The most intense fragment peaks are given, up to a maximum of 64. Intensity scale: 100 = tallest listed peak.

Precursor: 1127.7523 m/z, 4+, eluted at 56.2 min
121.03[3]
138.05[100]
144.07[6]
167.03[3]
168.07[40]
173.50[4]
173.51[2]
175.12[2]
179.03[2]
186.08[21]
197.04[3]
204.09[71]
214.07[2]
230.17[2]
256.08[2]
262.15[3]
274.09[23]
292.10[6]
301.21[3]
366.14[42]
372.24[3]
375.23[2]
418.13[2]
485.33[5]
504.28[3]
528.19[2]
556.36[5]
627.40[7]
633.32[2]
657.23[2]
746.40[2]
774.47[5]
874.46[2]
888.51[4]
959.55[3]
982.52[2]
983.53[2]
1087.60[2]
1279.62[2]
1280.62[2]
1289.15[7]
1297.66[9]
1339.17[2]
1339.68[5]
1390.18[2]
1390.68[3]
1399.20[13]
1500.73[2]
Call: [+229.1629]-AALAAFNAQNN[+1913.6770]GSNFQLEEISR
How sure: 90%
Error: -1.3 ppm
Matched intensity: 89%
Bond coverage: 17 of 21
Organism: Homo sapiens
Measured neutral mass: 4506.980 Da
Residues the ladder does not order: G12-F15
Peak identities: 138.05 [HexNAc fragment]; 144.07 [HexNAc fragment]; 168.07 [HexNAc-2H2O]; 175.12 [y1]; 186.08 [HexNAc-H2O]; 204.09 [HexNAc]; 230.17 [cleaved tag]; 262.15 [y2]; 274.09 [NeuAc-H2O]; 292.10 [NeuAc]; 301.21 [b1]; 366.14 [HexHexNAc]; 372.24 [b2]; 375.23 [y3]; 485.33 [b3]; 504.28 [y4]; 528.19 [Hex2HexNAc]; 556.36 [b4]; 627.40 [b5]; 633.32 [y5]; 657.23 [HexHexNAcNeuAc]; 746.40 [y6]; 774.47 [b6]; 874.46 [y7]; 888.51 [b7]; 959.55 [b8]; 1087.60 [b9]; 1279.62 [y11]; 1280.62 [y11 isotope]; 1297.66 [Y0 2+]; 1399.20 [Y1 2+]; 1500.73 [Y2 2+]

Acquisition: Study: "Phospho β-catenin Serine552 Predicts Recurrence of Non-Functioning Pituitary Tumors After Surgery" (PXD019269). Source species: Homo sapiens. Sample conditions: material: pituitary tumour tissue; clinical group: non-functioning pituitary tumour; extract: TiO2 phosphopeptide enrichment; tmt channels: non-invasive/non-recurrent (126), invasive (127, 129), recurrent (130); fraction: bRPLC fraction 9. The peptides result from digestion with trypsin. Acquisition details: instrument LTQ Orbitrap, fragmentation HCD.